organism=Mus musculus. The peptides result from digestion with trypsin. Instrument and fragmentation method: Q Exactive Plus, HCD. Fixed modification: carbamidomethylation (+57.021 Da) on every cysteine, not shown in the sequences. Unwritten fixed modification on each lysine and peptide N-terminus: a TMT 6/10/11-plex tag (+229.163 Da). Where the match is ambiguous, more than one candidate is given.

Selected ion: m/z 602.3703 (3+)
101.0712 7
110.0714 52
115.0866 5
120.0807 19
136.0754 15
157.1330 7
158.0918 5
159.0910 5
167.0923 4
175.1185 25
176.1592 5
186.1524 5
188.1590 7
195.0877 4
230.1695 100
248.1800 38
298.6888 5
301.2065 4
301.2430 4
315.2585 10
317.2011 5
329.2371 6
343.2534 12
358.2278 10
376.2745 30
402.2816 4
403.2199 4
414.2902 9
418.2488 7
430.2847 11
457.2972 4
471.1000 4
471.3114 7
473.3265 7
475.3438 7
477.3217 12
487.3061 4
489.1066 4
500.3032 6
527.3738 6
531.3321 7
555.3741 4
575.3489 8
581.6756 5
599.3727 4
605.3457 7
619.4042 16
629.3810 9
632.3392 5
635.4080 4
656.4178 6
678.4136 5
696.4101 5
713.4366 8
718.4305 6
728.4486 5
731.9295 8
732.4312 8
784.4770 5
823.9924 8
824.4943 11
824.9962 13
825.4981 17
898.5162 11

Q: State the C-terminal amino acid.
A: It is arginine (R).

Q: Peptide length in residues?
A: The peptide is 12 residues long.

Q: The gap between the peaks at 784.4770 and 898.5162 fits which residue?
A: The observed gap, 114.0392, agrees with the residue mass of asparagine (N), 114.0429.

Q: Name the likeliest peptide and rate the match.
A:
  IALEGANVIYKR	0.99

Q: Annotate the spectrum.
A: 136.08: imm(Y) | 158.09: y1-NH3 | 175.12: y1 | 230.17: intact tag | 315.26: a1 | 343.25: b1 | 414.29: b2 | 527.37: b3 | 575.35: y8^2 | 656.42: b4 | 678.41: y3-NH3 | 696.41: y10^2 | 713.44: b5 | 731.93: y11^2 | 732.43: y11^2 iso1 | 784.48: b6 | 898.52: b7